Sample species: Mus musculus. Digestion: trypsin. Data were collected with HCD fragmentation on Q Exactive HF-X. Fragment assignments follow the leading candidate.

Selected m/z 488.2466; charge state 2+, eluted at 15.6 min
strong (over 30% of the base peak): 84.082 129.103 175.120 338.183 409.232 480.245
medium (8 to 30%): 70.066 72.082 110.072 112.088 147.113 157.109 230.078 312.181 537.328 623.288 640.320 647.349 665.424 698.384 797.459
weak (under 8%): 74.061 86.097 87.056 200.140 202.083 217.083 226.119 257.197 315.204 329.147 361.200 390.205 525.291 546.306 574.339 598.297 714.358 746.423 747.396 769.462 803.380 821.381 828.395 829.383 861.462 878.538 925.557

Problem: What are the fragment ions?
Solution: {"147.11": "y(1) +K", "546.31": "y(5)", "647.35": "y(6) +T", "746.42": "y(7) +V", "230.08": "b(2) +ND", "329.15": "b(3) +V", "829.38": "b(8)", "129.10": "y(1)-H2O", "200.14": "y(2)-H2O", "87.06": "a(1)", "202.08": "a(2)", "72.08": "immonium V", "74.06": "immonium T", "84.08": "immonium K-NH3", "112.09": "immonium R-NH3"}

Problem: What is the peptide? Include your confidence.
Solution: NDVTDGRAK
Estimated probability: 98%
Also possible: none close